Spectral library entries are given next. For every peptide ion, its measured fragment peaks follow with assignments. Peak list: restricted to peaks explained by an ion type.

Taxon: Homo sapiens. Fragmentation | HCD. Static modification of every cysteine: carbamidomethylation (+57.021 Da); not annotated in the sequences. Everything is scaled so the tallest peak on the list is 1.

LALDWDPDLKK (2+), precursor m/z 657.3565
129.102 0.14 (y1-H2O),
147.113 0.04 (y1),
157.133 0.43 (a2),
159.092 0.11 (immonium W),
185.128 0.64 (b2),
201.123 0.04 (int(LD-CO)),
213.087 0.14 (int(DP)),
229.119 0.12 (int(LD)),
242.187 0.09 (int(LK)),
275.208 0.12 (y2),
298.214 0.03 (b3),
300.155 0.09 (int(ALD)),
302.114 0.10 (int(DW)),
326.170 0.28 (int(PDL)),
388.289 0.16 (y3),
413.240 0.11 (b4),
417.140 0.04 (int(DWD)),
451.244 0.08 (y7^2),
454.268 0.20 (int(PDLK)),
508.755 0.04 (y8^2),
530.226 0.07 (int(LDWD)),
565.295 0.16 (y9^2),
582.363 0.07 (y5-H2O),
600.371 1.00 (y5),
600.816 0.10 (y10^2),
714.338 0.03 (b6),
715.396 0.23 (y6),
901.477 0.38 (y7),
1016.503 0.55 (y8),
1129.589 0.28 (y9),
1200.624 0.04 (y10),
1201.631 0.06 (y10 M+1)
Assignment confidence: 99%